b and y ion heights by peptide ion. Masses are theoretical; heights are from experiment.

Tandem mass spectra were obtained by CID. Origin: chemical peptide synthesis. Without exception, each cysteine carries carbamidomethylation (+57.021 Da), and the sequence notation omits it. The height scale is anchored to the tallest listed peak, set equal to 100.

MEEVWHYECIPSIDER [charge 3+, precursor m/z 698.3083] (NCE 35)
689.284 , 100 "b10^2"; 716.357 , 79 "y6"; 632.742 , 33 "b9^2"; 675.281 , 28 "b5"; 358.682 , 22 "y6^2"
641.293 , 19 "y10^2"; 916.917 , 18 "y14^2"; 559.761 , 14 "y9^2"; 619.305 , 12 "y5"; 1377.560 , 11 "b10"
552.726 , 9 "b8^2"; 261.090 , 7 "b2"; 488.205 , 7 "b7^2"; 959.903 , 6 "b15^2"; 802.862 , 6 "y12^2"
1264.476 , 6 "b9"; 304.162 , 6 "y2"; 981.439 , 5 "y15^2"; 532.273 , 5 "y4"; 812.340 , 5 "b6"
489.201 , 5 "b4"; 390.133 , 5 "b3"; 975.403 , 5 "b7"; 495.240 , 5 "y8^2"; 829.441 , 5 "y7"
415.224 , 5 "y7^2"; 852.396 , 4 "y13^2"; 781.326 , 4 "b12^2"; 895.382 , 4 "b14^2"; 1104.446 , 3 "b8"
989.472 , 3 "y8"; 419.188 , 3 "y3"; 837.868 , 3 "b13^2"; 737.810 , 2 "b11^2"; 310.156 , 2 "y5^2"
1118.515 , 2 "y9"; 406.673 , 2 "b6^2"; 1281.578 , 1 "y10"

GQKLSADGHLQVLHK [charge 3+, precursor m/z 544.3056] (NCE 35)
659.367 , 100 "y12^2"; 466.277 , 93 "y8^2"; 723.415 , 70 "y13^2"; 602.825 , 57 "y11^2"; 742.902 , 55 "b14^2"
700.362 , 41 "b7"; 447.725 , 22 "b9^2"; 504.267 , 19 "b10^2"; 737.467 , 18 "y6"; 427.266 , 17 "b4"
674.373 , 16 "b13^2"; 624.383 , 12 "y5"; 617.831 , 11 "b12^2"; 523.791 , 8 "y9^2"; 496.324 , 8 "y4"
186.087 , 8 "b2"; 559.309 , 8 "y10^2"; 568.296 , 7 "b11^2"; 397.256 , 6 "y3"; 514.298 , 5 "b5"
314.182 , 5 "b3"; 284.172 , 4 "y2"; 585.336 , 4 "b6"; 894.443 , 3 "b9"; 437.767 , 3 "y7^2"
757.384 , 2 "b8"; 369.237 , 2 "y6^2"; 379.196 , 2 "b8^2"; 931.547 , 2 "y8"; 1347.738 , 2 "b13"
874.526 , 1 "y7"; 199.132 , 1 "y3^2"; 787.444 , 1 "y14^2"; 1007.527 , 1 "b10"; 1046.574 , 1 "y9"
1234.654 , 1 "b12"; 293.171 , 1 "b6^2"; 1135.585 , 1 "b11"; 1204.643 , 1 "y11"; 214.137 , 1 "b4^2"
157.595 , 1 "b3^2"; 1117.611 , 1 "y10"

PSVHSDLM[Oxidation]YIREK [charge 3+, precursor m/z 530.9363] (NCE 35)
484.765 , 100 "y7^2"; 654.324 , 98 "y10^2"; 703.858 , 97 "y11^2"; 747.375 , 81 "y12^2"; 623.278 , 57 "b6"
708.404 , 35 "y5"; 442.203 , 30 "b8^2"; 508.251 , 27 "b5"; 428.223 , 21 "y6^2"; 722.848 , 21 "b12^2"
545.341 , 21 "y4"; 432.257 , 20 "y3"; 585.795 , 19 "y9^2"; 421.219 , 19 "b4"; 312.143 , 18 "b6^2"
185.092 , 16 "b2"; 354.706 , 16 "y5^2"; 658.327 , 15 "b11^2"; 542.279 , 13 "y8^2"; 736.362 , 12 "b7"
368.685 , 9 "b7^2"; 284.160 , 8 "b3"; 273.174 , 6 "y4^2"; 580.276 , 6 "b10^2"; 855.439 , 5 "y6"
276.155 , 4 "y2"; 883.398 , 4 "b8"; 211.113 , 4 "b4^2"; 1170.582 , 2 "y9"; 968.523 , 1 "y7"
1046.461 , 1 "b9"; 1083.550 , 1 "y8"; 1159.545 , 1 "b10"

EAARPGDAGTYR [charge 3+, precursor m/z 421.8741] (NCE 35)
496.251 , 100 "y4"; 439.230 , 25 "y3"; 338.182 , 23 "y2"; 567.289 , 21 "y5"; 284.148 , 13 "y5^2"
248.629 , 13 "y4^2"; 682.315 , 11 "y6"; 532.268 , 11 "y10^2"; 739.337 , 9 "y7"; 201.087 , 8 "b2"
413.196 , 6 "b9^2"; 175.119 , 6 "y1"; 220.119 , 4 "y3^2"; 349.167 , 3 "b7^2"; 525.278 , 2 "b5"
836.390 , 1 "y8"; 272.124 , 1 "b3"; 370.172 , 1 "y7^2"; 545.252 , 1 "b11^2"; 428.225 , 1 "b4"
384.685 , 1 "b8^2"; 169.595 , 1 "y2^2"; 697.326 , 1 "b7"; 263.143 , 1 "b5^2"; 825.385 , 1 "b9"
214.616 , 1 "b4^2"; 768.363 , 1 "b8"; 992.491 , 1 "y9"

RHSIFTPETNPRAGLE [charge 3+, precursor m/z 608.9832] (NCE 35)
839.445 , 100 "b15^2"; 839.452 , 100 "b7"; 542.275 , 91 "y10^2"; 642.357 , 83 "y6"; 742.399 , 80 "b6"
782.903 , 70 "b14^2"; 592.296 , 54 "b10^2"; 592.799 , 51 "y11^2"; 535.275 , 39 "b9^2"; 756.400 , 32 "y7"
371.703 , 31 "b6^2"; 381.199 , 29 "b3"; 484.751 , 28 "b8^2"; 641.352 , 25 "b5"; 1083.543 , 18 "y10"
494.283 , 17 "b4"; 857.448 , 16 "y8"; 545.304 , 15 "y5"; 718.873 , 10 "b12^2"; 968.495 , 8 "b8"
429.227 , 8 "y8^2"; 321.180 , 8 "b5^2"; 321.682 , 8 "y6^2"; 261.145 , 8 "y2"; 766.391 , 6 "y14^2"
754.392 , 6 "b13^2"; 986.490 , 6 "y9"; 1069.542 , 5 "b9"; 640.823 , 5 "b11^2"; 666.333 , 5 "y12^2"
389.203 , 4 "y4"; 420.230 , 4 "b7^2"; 378.704 , 4 "y7^2"; 247.645 , 3 "b4^2"; 294.167 , 3 "b2"
1184.591 , 3 "y11"; 318.166 , 2 "y3"; 1183.585 , 2 "b10"; 273.156 , 1 "y5^2"

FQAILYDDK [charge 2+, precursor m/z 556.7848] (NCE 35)
837.435 , 100 "y7"; 276.134 , 39 "b2"; 653.314 , 28 "y5"; 766.398 , 25 "y6"; 540.230 , 22 "y4"
347.171 , 18 "b3"; 460.255 , 13 "b4"; 851.430 , 6 "b7"; 377.167 , 5 "y3"; 573.340 , 5 "b5"
262.140 , 5 "y2"; 736.403 , 3 "b6"; 483.251 , 3 "y8^2"; 966.457 , 2 "b8"; 965.494 , 2 "y8"
383.703 , 1 "y6^2"; 327.161 , 1 "y5^2"; 270.619 , 1 "y4^2"; 419.221 , 1 "y7^2"

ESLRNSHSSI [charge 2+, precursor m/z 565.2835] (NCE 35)
456.220 , 100 "b8^2"; 824.401 , 57 "b7"; 499.736 , 57 "b9^2"; 412.704 , 50 "b7^2"; 500.762 , 48 "y9^2"
457.246 , 29 "y8^2"; 486.267 , 20 "b4"; 687.342 , 16 "b6"; 443.225 , 11 "y4"; 306.166 , 11 "y3"
530.257 , 7 "y5"; 600.310 , 7 "b5"; 644.300 , 5 "y6"; 911.433 , 5 "b8"; 219.134 , 4 "y2"
800.401 , 3 "y7"; 913.485 , 2 "y8"; 217.082 , 2 "b2"; 400.704 , 1 "y7^2"; 1000.517 , 1 "y9"
330.166 , 1 "b3"; 998.465 , 1 "b9"; 344.175 , 1 "b6^2"

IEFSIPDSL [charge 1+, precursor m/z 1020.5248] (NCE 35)
431.214 , 100 "y4"; 590.318 , 49 "b5"; 544.298 , 13 "y5"; 778.398 , 11 "y7"; 477.234 , 9 "b4"
889.430 , 7 "b8"; 390.202 , 5 "b3"; 631.330 , 3 "y6"; 802.398 , 2 "b7"; 687.371 , 1 "b6"
907.441 , 1 "y8"; 334.161 , 1 "y3"

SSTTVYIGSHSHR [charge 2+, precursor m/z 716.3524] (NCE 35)
956.470 , 100 "y8"; 680.322 , 89 "y6"; 793.406 , 47 "y7"; 629.297 , 17 "b12^2"; 629.320 , 17 "y11^2"
623.301 , 17 "y5"; 536.269 , 13 "y4"; 1055.538 , 13 "y9"; 578.797 , 12 "y10^2"; 1257.586 , 12 "b12"
1257.633 , 12 "y11"; 399.210 , 11 "y3"; 1120.527 , 10 "b11"; 528.273 , 8 "y9^2"; 639.298 , 6 "b6"
478.738 , 6 "y8^2"; 312.178 , 5 "y2"; 1033.495 , 5 "b10"; 476.235 , 5 "b5"; 1156.586 , 4 "y10"
752.383 , 4 "b7"; 672.836 , 3 "y12^2"; 560.767 , 3 "b11^2"; 896.436 , 2 "b9"; 377.167 , 2 "b4"
397.207 , 2 "y7^2"; 809.404 , 1 "b8"; 517.251 , 1 "b10^2"; 340.665 , 1 "y6^2"; 276.119 , 1 "b3"

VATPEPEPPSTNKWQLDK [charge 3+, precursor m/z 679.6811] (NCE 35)
883.441 , 100 "y15^2"; 770.394 , 39 "y13^2"; 933.965 , 16 "y16^2"; 834.915 , 16 "y14^2"; 657.346 , 13 "y11^2"
272.160 , 6 "b3"; 969.484 , 3 "y17^2"; 689.362 , 1 "y5"; 498.256 , 1 "b5"; 945.965 , 1 "b17^2"
724.351 , 1 "b7"; 817.457 , 1 "y6"; 516.777 , 1 "y8^2"; 262.140 , 1 "y2"; 721.867 , 1 "y12^2"
888.452 , 1 "b16^2"; 1313.685 , 1 "y11"; 466.253 , 1 "y7^2"; 503.282 , 1 "y4"; 595.309 , 1 "b6"
375.224 , 1 "y3"; 918.457 , 1 "b9"; 1032.547 , 1 "y8"; 560.293 , 1 "y9^2"; 931.500 , 1 "y7"
1216.632 , 1 "y10"; 369.213 , 1 "b4"; 409.232 , 1 "y6^2"; 345.184 , 1 "y5^2"; 1119.579 , 1 "y9"
831.910 , 1 "b15^2"; 1005.489 , 1 "b10"; 1220.579 , 1 "b12"; 1539.780 , 1 "y13"; 821.404 , 1 "b8"
252.145 , 1 "y4^2"; 1106.536 , 1 "b11"

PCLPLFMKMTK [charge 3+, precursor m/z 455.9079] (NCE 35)
554.817 , 100 "y9^2"; 634.832 , 80 "y10^2"; 581.312 , 79 "b5"; 638.336 , 67 "y5"; 371.175 , 42 "b3"
785.405 , 42 "y6"; 507.296 , 38 "y4"; 468.228 , 37 "b4"; 728.380 , 36 "b6"; 498.274 , 33 "y8^2"
258.091 , 31 "b2"; 393.206 , 31 "y6^2"; 379.201 , 26 "y3"; 449.748 , 20 "y7^2"; 995.542 , 20 "y8"
319.672 , 17 "y5^2"; 610.305 , 13 "b10^2"; 859.420 , 11 "b7"; 559.782 , 8 "b9^2"; 248.160 , 7 "y2"
147.113 , 6 "y1"; 898.489 , 5 "y7"; 254.152 , 3 "y4^2"; 987.515 , 2 "b8"; 494.261 , 2 "b8^2"
190.104 , 1 "y3^2"; 1118.556 , 1 "b9"; 1108.626 , 1 "y9"